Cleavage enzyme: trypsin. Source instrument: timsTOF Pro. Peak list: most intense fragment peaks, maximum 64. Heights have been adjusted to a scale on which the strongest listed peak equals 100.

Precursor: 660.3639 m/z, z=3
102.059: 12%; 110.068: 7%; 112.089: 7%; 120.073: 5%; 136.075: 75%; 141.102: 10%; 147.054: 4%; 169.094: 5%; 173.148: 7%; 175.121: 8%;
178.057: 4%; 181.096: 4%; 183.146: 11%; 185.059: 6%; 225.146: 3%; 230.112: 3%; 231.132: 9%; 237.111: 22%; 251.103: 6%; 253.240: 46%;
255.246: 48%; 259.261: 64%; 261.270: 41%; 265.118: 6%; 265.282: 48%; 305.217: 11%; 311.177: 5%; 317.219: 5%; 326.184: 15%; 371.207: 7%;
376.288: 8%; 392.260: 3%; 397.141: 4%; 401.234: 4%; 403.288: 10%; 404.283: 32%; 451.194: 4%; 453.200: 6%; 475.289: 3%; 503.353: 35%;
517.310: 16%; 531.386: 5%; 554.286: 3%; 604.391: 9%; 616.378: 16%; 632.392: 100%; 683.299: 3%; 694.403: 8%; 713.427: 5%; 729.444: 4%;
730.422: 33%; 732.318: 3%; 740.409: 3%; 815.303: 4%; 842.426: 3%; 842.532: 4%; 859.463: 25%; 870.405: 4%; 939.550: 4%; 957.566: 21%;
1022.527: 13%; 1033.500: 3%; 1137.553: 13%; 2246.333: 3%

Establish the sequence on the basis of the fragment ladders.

With m/z 660.3639 and charge 3+, the precursor has a neutral mass of 1978.070 Da.

y ladder, starting at 19.018 for water plus a proton, read from the C-terminus:
y1 175.121: +156.103 = R
y(n) 517.310: +342.189 = a gap, perhaps R + W
y(n) 616.378: +99.068 = V
y(n) 730.422: +114.044 = N
y(n) 859.463: +129.041 = E
y(n) 1022.527: +163.064 = Y
y(n) 1137.553: +115.026 = D
Last y ion to whole peptide (MH+): 841.52 = unidentified residues

b ladder, starting at 1.007 for a proton, read from the N-terminus:
b1 404.283: +403.276 = V with the terminal +304.21
b2 503.353: +99.070 = V
b3 632.392: +129.039 = E
b4 729.444: +97.052 = P
b5 842.532: +113.088 = L/I
b6 957.566: +115.034 = D

Result: (tmtpro)-VVEPLDYENV[342.189 Da]R, incomplete where a mass is shown. Mass does not tell L from I, so L stands for either.

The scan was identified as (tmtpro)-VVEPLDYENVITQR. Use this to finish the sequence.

342.189: ITQ, 342.190 by calculation
Total: 1978.070 Da calculated, 1978.070 Da from the precursor.

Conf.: 99%
Marked peaks: immonium Y 136.075 | y1 175.121 | internal TQ 230.112 | whole tag 305.217 | a1 376.288 | b1 404.283 | b2 503.353 | y4 517.310 | y5 616.378 | b3 632.392 | b4 729.444 | y6 730.422 | internal PLDYEN 732.318 | b5 842.532 | y7 859.463 | b6-H2O 939.550 | b6 957.566 | y8 1022.527 | y9 1137.553